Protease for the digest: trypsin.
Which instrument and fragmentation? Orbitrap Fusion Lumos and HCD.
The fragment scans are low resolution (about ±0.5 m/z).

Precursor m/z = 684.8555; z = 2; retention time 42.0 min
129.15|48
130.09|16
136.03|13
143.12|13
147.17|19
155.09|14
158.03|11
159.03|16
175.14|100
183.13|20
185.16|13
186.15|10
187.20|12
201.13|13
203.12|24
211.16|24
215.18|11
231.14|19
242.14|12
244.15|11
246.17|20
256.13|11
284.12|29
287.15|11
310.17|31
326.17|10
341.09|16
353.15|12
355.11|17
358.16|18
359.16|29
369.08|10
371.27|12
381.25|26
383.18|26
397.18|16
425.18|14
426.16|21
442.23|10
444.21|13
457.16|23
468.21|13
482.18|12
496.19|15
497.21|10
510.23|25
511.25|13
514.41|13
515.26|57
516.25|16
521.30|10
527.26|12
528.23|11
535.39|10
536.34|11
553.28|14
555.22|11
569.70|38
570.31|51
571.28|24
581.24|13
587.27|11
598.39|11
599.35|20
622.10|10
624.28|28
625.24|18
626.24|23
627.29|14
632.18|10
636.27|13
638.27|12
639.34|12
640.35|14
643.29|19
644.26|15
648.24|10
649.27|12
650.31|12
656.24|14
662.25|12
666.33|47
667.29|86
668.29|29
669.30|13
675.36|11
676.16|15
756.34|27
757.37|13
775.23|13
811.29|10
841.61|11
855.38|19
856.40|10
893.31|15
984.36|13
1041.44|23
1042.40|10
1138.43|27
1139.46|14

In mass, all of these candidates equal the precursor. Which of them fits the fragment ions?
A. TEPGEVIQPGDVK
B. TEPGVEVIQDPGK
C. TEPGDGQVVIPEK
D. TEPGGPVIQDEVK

The answer is A.

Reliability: very strong, 99%
What each peak is: y5 at 515.26, y11^2 at 570.31, y1-H2O at 129.15, b3-H2O at 310.17, y7 at 756.34, y11 at 1138.43, a2 at 203.12, y10 at 1041.44, y2 at 246.17, y8 at 855.38, b2 at 231.14, y1 at 147.17, y6 at 643.29, y5 iso1 at 516.25, b5-H2O at 496.19, y11 iso1 at 1139.46, y7 iso1 at 757.37, y9 at 984.36, y10 iso1 at 1042.40, y8 iso1 at 856.40